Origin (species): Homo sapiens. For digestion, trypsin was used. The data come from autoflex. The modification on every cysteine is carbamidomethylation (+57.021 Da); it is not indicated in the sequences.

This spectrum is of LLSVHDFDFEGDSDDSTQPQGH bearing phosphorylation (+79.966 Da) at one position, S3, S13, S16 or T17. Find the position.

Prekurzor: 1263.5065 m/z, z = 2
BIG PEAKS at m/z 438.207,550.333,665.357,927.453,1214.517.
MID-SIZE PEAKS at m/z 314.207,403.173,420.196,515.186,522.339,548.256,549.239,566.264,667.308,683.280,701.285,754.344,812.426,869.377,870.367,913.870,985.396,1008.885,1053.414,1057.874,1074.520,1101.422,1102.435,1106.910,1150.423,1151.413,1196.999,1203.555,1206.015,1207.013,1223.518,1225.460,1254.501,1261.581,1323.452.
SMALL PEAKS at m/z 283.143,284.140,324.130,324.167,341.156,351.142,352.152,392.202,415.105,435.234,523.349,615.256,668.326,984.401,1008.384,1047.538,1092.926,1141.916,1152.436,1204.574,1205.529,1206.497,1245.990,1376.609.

Placement on S13 fits y7+ at 754.344, y8+ at 869.377 and y9+ at 984.401; placement on S16 does not. y6+ at 667.308, y7+ at 754.344 and y8+ at 869.377 can be matched with the modification on S13, but not with it on T17. For b5+ at 550.333, b6+ at 665.357 and b8+ at 927.453, S13 gives a match and placement on S3 gives none. The site is S13, and the peptide is written LLSVHDFDFEGDS[Phospho]DDSTQPQGH.

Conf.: confident, 99%
Peak annotations: b3+ = 314.21, y3-NH3+ = 324.13, int SVH = 324.17, y3+ = 341.16, y4-H2O+ = 420.20, y4+ = 438.21, int HDFD = 515.19, a5+ = 522.34, y5-NH3+ = 549.24, b5+ = 550.33, y5+ = 566.26, b6+ = 665.36, y6+ = 667.31, y7+ = 754.34, b7+ = 812.43, y8+ = 869.38, b8+ = 927.45, y9+ = 984.40, y18-H3PO4++ = 1008.38, y10-H3PO4+ = 1053.41, b9+ = 1074.52, y20-H3PO4++ = 1101.42, y19++ = 1106.91, y20-NH3++ = 1141.92, y20++ = 1150.42, y10+ = 1151.41, b10+ = 1203.56, precursor-H3PO4++ = 1214.52, y12-H3PO4+ = 1225.46, precursor-H2O++ = 1254.50, y12+ = 1323.45